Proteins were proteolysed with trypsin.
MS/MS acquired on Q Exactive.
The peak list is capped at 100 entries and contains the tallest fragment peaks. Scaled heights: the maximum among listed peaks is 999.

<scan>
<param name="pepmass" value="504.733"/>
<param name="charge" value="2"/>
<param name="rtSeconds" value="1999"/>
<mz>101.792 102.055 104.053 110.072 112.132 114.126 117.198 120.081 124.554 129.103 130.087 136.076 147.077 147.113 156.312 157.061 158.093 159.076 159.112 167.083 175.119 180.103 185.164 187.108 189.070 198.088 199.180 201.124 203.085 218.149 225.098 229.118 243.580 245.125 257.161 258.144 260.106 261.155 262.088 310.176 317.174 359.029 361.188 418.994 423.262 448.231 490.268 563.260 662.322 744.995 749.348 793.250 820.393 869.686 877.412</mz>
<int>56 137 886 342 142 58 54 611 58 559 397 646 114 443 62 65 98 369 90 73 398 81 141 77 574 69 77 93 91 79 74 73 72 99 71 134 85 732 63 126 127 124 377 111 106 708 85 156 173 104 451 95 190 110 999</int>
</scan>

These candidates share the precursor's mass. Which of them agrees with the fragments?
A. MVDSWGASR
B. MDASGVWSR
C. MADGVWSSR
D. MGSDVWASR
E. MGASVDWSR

Final answer: E, MGASVDWSR.

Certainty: confident
Explained peaks:
- y1, 175.119
- y3, 448.231
- y4, 563.260
- y5, 662.322
- y6, 749.348
- y7, 820.393
- y8, 877.412
- b2, 189.070
- b3, 260.106
- y1-NH3, 158.093
- y2-NH3, 245.125
- int. ASV, 258.144
- imm. M, 104.053